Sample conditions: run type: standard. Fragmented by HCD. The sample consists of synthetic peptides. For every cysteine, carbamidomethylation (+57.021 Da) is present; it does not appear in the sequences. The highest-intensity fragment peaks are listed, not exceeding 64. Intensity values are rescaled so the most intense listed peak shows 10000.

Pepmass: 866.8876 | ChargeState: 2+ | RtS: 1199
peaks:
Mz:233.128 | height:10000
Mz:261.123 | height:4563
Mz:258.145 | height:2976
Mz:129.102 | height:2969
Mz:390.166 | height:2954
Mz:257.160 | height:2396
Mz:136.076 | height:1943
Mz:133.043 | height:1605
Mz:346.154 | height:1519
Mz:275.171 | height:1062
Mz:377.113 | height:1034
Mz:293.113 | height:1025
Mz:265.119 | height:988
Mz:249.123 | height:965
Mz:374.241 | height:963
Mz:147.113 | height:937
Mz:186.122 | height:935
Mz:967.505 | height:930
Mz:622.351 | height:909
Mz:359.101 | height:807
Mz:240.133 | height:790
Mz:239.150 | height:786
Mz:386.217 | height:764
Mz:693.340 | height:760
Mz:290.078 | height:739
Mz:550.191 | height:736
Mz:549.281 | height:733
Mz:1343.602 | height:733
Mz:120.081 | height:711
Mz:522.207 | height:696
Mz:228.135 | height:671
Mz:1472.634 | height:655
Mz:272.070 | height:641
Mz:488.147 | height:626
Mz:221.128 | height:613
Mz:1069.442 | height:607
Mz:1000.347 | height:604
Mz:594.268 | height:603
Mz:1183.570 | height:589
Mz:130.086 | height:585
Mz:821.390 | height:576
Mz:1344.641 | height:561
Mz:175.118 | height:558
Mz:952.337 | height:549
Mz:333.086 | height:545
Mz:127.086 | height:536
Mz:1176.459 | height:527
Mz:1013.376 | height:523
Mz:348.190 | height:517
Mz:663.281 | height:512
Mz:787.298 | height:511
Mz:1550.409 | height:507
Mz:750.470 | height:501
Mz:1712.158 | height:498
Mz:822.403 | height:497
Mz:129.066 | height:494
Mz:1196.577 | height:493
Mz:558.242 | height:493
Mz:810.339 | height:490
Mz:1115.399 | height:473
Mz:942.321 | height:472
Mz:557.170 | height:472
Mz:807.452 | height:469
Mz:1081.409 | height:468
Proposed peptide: PYECSECGKTFVQK (99%)
Formula: C74H113N19O25S2
Calculated monoisotopic mass: 1731.7596 Da
Observed mass: 1731.761 Da
Annotation: 147.113 = y1 +K, 275.171 = y2 +Q, 374.241 = y3 +V, 622.351 = y5 +TF, 967.505 = y8 +CGK, 1183.570 = y10 +SE, 1343.602 = y11 +C, 1472.634 = y12 +E, 261.123 = b2 +PY, 390.166 = b3 +E, 550.191 = b4 +C, 129.102 = y1-H2O, 130.086 = y1-NH3, 257.160 = y2-H2O, 258.145 = y2-NH3, 233.128 = a2, 186.122 = GK internal, 221.128 = TF-CO internal, 228.135 = VQ internal, 249.123 = TF internal, 265.119 = YE-CO internal, 272.070 = EC-H2O internal, 290.078 = EC internal, 293.113 = YE internal, 346.154 = CGK internal, 348.190 = TFV internal, 359.101 = ECS-H2O internal, 377.113 = ECS internal, 120.081 = imm F, 133.043 = imm C(cam), 136.076 = imm Y